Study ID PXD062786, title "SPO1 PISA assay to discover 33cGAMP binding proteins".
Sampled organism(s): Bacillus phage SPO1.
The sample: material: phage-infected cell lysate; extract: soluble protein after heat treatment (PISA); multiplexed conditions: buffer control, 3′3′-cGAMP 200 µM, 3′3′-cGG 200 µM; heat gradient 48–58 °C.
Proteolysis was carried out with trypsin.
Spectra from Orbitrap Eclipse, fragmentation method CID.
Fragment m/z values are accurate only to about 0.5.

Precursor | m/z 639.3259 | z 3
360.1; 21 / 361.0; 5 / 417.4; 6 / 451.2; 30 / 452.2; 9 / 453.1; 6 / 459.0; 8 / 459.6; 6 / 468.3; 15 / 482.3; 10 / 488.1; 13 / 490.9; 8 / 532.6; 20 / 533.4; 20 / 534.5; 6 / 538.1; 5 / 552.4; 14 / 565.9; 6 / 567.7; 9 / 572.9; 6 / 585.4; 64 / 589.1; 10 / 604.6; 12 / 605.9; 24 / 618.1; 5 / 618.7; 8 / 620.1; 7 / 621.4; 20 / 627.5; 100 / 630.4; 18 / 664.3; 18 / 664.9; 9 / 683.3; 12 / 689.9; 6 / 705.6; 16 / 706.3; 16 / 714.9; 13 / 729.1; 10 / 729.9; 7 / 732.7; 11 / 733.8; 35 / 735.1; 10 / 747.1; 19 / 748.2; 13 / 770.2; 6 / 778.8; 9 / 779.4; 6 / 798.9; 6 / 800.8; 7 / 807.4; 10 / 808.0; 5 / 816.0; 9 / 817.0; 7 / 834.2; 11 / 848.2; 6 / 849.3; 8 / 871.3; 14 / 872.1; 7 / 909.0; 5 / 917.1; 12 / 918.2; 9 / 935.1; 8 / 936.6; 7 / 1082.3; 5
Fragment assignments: 360.1: y3 +GQR | 488.1: y4 +Q | 589.1: y5 +T | 747.1: y7 +GT | 834.2: y8 +S | 706.3: y13(2+) | 620.1: b3 +[TMTpro]-SID | 735.1: b4 +D | 848.2: b5 +L | 1082.3: b7 +SF | 585.4: b8(2+) +S | 664.3: b10(2+) +GT | 714.9: b11(2+) +T | 778.8: b12(2+) +Q | 807.4: b13(2+) +G | 871.3: b14(2+) +Q | 604.6: b9-H2O(2+) | 361.0: y3+i
Ranked matches:
1) [TMTpro]-SIDDLSFSGTTQGQR, probability 99%
PTMs: a TMTpro tag on the N-terminus | Formula: C74[13C]7H131N21[15N]2O30 | Theoretical neutral mass: 1914.9608 Da | Precursor error: -2.6 ppm | Intensity explained: 31% | Bond coverage: 11 of 14 | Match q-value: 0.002 | Cleavage: one end was not made by the enzyme | Order not shown by the fragments: S1-I2, S6-F7, G9-T10